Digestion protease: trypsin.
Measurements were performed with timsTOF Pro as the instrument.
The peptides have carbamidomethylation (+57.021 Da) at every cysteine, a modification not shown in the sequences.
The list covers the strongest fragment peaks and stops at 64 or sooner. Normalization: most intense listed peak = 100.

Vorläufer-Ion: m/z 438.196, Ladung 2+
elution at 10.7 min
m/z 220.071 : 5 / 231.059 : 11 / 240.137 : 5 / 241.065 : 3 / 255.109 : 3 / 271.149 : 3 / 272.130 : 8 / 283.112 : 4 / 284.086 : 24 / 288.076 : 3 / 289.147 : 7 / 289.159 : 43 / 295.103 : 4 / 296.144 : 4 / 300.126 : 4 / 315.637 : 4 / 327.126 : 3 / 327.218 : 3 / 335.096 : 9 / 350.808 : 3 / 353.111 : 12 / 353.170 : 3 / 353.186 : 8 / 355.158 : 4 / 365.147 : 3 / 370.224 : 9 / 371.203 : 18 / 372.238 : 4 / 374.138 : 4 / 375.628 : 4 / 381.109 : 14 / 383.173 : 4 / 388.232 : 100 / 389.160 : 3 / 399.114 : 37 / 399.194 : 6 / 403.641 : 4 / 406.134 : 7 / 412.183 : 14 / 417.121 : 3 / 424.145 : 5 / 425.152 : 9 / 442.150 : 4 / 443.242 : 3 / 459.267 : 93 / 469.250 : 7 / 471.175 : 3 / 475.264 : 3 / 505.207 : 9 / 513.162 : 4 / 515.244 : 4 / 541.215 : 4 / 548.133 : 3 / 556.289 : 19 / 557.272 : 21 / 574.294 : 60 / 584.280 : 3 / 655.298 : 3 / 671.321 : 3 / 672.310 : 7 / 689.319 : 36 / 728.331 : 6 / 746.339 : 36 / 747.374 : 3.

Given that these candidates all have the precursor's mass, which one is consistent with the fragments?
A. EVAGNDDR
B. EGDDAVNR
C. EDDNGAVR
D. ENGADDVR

The peptide is EGDDAVNR (B). Match counts for b and y ions: 1 for A, 7 for B, 1 for C and 1 for D.

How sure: 0.99
Annotated peaks: y3+ (388.232), y4+ (459.267), y5+ (574.294), y2+ (289.159), b4-H2O+ (399.114), y6+ (689.319), y7+ (746.339), b3-H2O+ (284.086), y5-NH3+ (557.272), y5-H2O+ (556.289), y3-NH3+ (371.203), int(DD) (231.059), y2-NH3+ (272.130), y7-H2O+ (728.331), b4+ (417.121), y6-H2O+ (671.321), y2-H2O+ (271.149)